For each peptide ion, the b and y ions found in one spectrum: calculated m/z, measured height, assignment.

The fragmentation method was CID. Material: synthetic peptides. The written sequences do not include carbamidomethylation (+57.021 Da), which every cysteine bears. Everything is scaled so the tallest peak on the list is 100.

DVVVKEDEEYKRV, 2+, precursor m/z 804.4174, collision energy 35
274.19	7	y2
314.17	29	b3
393.21	1	b7++
402.28	5	y3
412.22	1	y6++
413.24	10	b4
469.73	1	y7++
522.25	1	b9++
534.25	2	y8++
541.33	2	b5
565.35	24	y4
598.30	36	y9++
647.84	70	y10++
667.83	1	b11++
670.38	18	b6
694.39	24	y5
697.37	63	y11++
745.88	37	b12++
746.90	62	y12++
785.40	30	b7
823.43	56	y6
914.45	7	b8
938.46	48	y7
1043.49	5	b9
1067.50	100	y8
1195.60	72	y9
1206.55	4	b10
1294.66	27	y10
1334.65	8	b11
1393.73	4	y11
1492.80	1	y12

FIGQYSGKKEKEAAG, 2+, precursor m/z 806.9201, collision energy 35
261.16	3	b2
318.18	1	b3
347.16	1	y4
430.75	1	y8++
441.23	1	b8++
446.24	3	b4
459.26	1	y9++
475.25	5	y5
502.77	1	y10++
505.28	1	b9++
569.80	1	b10++
584.30	3	y11++
604.29	14	y6
609.30	3	b5
633.85	10	b11++
648.33	2	y12++
676.84	33	y13++
696.34	4	b6
698.37	15	b12++
732.39	16	y7
733.89	37	b13++
753.36	3	b7
769.40	100	b14++
860.48	2	y8
881.45	3	b8
917.51	8	y9
1004.54	14	y10
1009.55	6	b9
1138.59	6	b10
1167.60	10	y11
1266.68	7	b11
1295.66	1	y12
1352.68	5	y13
1395.73	1	b12

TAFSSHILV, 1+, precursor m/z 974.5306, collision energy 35
320.16	1	b3
344.25	1	y3
407.19	1	b4
481.31	3	y4
494.22	1	b5
568.35	2	y5
631.28	22	b6
655.38	2	y6
744.37	100	b7
802.45	4	y7
857.45	64	b8
873.48	1	y8

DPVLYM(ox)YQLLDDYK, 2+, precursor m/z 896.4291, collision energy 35
310.18	16	y2
312.16	27	b3
425.20	40	y3
425.24	40	b4
529.26	1	y8++
540.23	39	y4
588.30	22	b5
602.78	2	y9++
653.31	28	y5
684.31	7	y10++
735.34	27	b6
740.86	13	y11++
766.40	35	y6
790.39	16	y12++
838.92	19	y13++
898.40	1	b7
1026.46	19	b8
1057.52	38	y8
1139.54	20	b9
1204.56	45	y9
1252.63	31	b10
1367.62	100	y10
1367.66	100	b11
1480.70	36	y11
1482.68	21	b12
1579.77	3	y12
1645.75	5	b13

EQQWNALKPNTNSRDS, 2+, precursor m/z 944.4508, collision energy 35
377.18	1	y3
386.17	1	b3
464.21	5	y4
548.28	1	b9++
566.29	2	y10++
572.25	3	b4
578.25	2	y5
605.30	1	b10++
658.83	1	y12++
679.30	4	y6
686.29	2	b5
751.87	3	y13++
756.37	1	b13++
757.33	5	b6
793.34	3	y7
815.90	10	y14++
834.42	4	b14++
870.41	11	b7
879.93	5	y15++
890.40	100	y8
998.51	1	b8
1018.49	23	y9
1095.56	1	b9
1131.58	7	y10
1202.61	6	y11
1209.60	1	b10
1316.66	6	y12
1424.69	1	b12
1502.73	2	y13
1511.72	1	b13
1630.79	1	y14